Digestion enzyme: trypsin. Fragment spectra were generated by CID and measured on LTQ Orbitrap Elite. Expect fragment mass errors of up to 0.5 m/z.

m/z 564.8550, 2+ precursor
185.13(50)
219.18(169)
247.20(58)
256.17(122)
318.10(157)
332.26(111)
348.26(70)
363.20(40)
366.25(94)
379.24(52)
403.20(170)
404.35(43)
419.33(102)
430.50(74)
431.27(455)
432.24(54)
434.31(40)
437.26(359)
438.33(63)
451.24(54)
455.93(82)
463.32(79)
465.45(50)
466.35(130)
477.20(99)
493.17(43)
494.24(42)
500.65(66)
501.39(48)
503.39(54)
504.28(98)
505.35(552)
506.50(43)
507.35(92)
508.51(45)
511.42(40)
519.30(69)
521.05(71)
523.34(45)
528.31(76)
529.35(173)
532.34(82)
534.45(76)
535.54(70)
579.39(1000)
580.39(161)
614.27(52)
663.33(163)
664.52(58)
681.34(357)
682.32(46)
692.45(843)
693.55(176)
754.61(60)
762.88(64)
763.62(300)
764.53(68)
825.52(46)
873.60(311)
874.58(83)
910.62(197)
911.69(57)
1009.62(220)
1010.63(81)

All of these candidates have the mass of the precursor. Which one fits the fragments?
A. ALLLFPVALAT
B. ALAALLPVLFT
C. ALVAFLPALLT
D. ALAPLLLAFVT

D: ALAPLLLAFVT. b and y ions that find a matching peak: 4 for A, 4 for B, 2 for C and 13 for D.

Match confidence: confident
Labelled peaks: [(185.13, "b2"), (219.18, "y2"), (256.17, "b3"), (348.26, "y3-H2O"), (366.25, "y3"), (419.33, "y4-H2O"), (437.26, "y4"), (466.35, "b5"), (532.34, "y5-H2O"), (579.39, "b6"), (580.39, "b6 13C"), (663.33, "y6"), (692.45, "b7"), (693.55, "b7 13C"), (763.62, "b8"), (764.53, "b8 13C"), (873.60, "y8"), (874.58, "y8 13C"), (910.62, "b9"), (911.69, "b9 13C"), (1009.62, "b10"), (1010.63, "b10 13C")]